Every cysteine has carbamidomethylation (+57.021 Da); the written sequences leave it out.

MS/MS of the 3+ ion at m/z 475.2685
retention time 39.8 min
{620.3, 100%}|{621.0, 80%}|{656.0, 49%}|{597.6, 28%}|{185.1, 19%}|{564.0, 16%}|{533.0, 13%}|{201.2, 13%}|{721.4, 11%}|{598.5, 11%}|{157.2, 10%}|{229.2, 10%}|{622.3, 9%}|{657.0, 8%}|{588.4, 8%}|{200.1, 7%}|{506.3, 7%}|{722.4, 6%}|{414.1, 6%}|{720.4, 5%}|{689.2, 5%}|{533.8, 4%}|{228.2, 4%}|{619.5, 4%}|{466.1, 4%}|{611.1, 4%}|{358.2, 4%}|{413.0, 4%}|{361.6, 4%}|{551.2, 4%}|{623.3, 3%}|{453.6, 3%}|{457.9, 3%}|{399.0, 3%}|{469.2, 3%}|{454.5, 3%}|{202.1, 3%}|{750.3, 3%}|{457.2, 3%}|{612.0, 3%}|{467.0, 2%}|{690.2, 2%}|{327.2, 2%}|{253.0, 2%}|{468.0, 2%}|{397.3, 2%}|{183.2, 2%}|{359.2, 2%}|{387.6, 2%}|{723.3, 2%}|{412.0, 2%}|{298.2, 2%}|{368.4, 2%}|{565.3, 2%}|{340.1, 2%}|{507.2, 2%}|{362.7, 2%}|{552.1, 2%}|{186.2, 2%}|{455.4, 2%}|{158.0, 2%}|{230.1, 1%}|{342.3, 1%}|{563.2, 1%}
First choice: LALDM[+15.9949]EIATYK[+6.0201]K[+6.0201] (confident, 99%)
Formula: C51[13C]12H106N14O20S; Monoisotopic mass: 1422.7831 Da; Share of listed intensity explained: 43%; Cleavages seen: 7 of 11; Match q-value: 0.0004; Taxon: Mus musculus; Order not fixed by the main ion series: M5-E6, T9-K12
Labelled peaks: a2 157.2, b2 185.1, y8++ 506.3, y4 551.2, y4 iso1 552.1, y9++ 564.0, y10++ 620.3, y5 622.3, y5 iso1 623.3, y11++ 656.0, b6 689.2, b6 iso1 690.2

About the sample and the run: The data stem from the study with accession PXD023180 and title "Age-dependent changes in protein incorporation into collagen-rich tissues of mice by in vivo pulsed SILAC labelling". The sample material stems from Mus musculus. Experimental condition: treatment: pulsed SILAC heavy lysine diet. The peptides come from proteins digested with trypsin. Fragmentation = CID. The fragment scans are low resolution (about ±0.5 m/z).